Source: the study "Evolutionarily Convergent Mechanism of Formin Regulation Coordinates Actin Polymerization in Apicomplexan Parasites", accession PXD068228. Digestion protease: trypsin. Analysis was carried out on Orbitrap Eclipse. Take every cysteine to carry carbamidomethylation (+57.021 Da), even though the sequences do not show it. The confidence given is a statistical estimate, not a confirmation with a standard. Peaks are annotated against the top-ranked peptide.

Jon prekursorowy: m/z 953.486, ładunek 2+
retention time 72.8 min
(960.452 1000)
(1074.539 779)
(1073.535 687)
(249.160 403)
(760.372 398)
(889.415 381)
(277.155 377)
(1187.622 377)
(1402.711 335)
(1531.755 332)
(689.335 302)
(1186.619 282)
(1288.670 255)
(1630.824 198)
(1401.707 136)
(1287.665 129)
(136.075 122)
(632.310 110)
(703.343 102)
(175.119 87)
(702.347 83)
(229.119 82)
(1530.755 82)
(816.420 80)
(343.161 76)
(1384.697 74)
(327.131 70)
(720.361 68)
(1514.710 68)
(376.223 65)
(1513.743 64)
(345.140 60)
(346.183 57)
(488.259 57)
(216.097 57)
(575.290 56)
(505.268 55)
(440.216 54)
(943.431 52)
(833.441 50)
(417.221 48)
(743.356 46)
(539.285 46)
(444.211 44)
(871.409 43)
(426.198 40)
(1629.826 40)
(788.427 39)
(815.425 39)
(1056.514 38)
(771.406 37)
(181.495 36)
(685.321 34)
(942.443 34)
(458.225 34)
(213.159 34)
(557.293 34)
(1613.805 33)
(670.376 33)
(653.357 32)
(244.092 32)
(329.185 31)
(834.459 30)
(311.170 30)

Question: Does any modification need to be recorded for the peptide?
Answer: No, there is none to report.

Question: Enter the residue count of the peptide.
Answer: The peptide has 19 residues.

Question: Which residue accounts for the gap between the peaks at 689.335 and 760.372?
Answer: A gap of 71.037 fits alanine (A), residue mass 71.037.

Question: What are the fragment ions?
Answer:
  175.119 y1 +R
  346.183 y3 +GN
  417.221 y4 +A
  488.259 y5 +A
  575.290 y6 +S
  632.310 y7 +G
  689.335 y8 +G
  760.372 y9 +A
  889.415 y10 +E
  960.452 y11 +A
  1073.535 y12 +I
  1186.619 y13 +L
  1287.665 y14 +T
  1401.707 y15 +N
  1530.755 y16 +E
  1629.826 y17 +V
  277.155 b2 +YI
  376.223 b3 +V
  505.268 b4 +E
  720.361 b6 +NT
  833.441 b7 +L
  871.409 y10-H2O
  942.443 y11-H2O
  943.431 y11-NH3
  1056.514 y12-NH3
  702.347 b6-H2O
  816.420 b7-NH3
  249.160 a2
  213.159 internal IV
  216.097 internal NT
  229.119 internal VE
  244.092 internal EN
  311.170 internal NTL-H2O
  327.131 internal ENT-H2O
  329.185 internal NTL
  343.161 internal VEN
  345.140 internal ENT
  444.211 internal VENT
  458.225 internal ENTL
  136.075 Y immonium
  1074.539 y12 iso1
  1187.622 y13 iso1

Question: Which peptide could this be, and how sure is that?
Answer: YIVENTLIAEAGGSAAGNR
Confidence: 0.99

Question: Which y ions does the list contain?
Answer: y1, y3, y4, y5, y6, y7, y8, y9, y10, y11, y12, y13, y14, y15, y16 and y17.

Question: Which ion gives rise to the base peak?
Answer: The annotation at m/z 960.452 is y11, which stands for the last 11 residues (AEAGGSAAGNR), charge 1+.

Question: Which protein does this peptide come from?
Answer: Formin FRM1 (FRM1, S8F5G6), residues 744 to 762.

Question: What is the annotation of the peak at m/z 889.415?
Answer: Assignment for m/z 889.415: y10, i.e. the last 10 residues (EAGGSAAGNR), charge 1+.